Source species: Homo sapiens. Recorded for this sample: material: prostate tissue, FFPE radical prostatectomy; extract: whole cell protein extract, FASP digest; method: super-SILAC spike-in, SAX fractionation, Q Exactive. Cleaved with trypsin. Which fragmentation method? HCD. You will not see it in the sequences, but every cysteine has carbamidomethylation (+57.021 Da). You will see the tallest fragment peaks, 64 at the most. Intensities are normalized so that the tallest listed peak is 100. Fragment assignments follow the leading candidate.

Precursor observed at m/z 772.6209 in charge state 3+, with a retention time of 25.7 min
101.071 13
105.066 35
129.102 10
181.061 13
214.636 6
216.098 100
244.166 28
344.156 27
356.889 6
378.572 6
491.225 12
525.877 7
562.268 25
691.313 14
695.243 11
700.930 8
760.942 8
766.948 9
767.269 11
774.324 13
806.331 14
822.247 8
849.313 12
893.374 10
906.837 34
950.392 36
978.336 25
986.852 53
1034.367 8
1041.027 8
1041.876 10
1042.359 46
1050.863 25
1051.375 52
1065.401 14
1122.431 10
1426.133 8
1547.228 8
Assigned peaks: 244.166 [y(2)] | 491.225 [y(4)] | 562.268 [y(5)] | 691.313 [y(6)] | 806.331 [y(7)] | 893.374 [y(8)] | 950.392 [y(9)] | 1065.401 [y(10)] | 1122.431 [y(11)] | 849.313 [y(16)++] | 906.837 [y(17)++] | 986.852 [y(18)++] | 1050.863 [y(19)++] | 216.098 [b(2)] | 344.156 [b(3)] | 1034.367 [b(9)] | 129.102 [y(1)-H2O] | 978.336 [y(18)-NH3++] | 1041.876 [y(19)-H2O++] | 1042.359 [y(19)-NH3++] | 766.948 [precursor-NH3+++] | 101.071 [immonium Q]
First choice: SQQCN(deam)GKDDCGDGSDEASCPK (0.99)
Modifications: deamidation on N5 | Theoretical neutral mass: 2314.8373 Da | Source protein: Suppressor of tumorigenicity 14 protein (ST14, Q9Y5Y6) | Residues: 541-561 | Taxon: Homo sapiens | Neutral mass: 2314.841 Da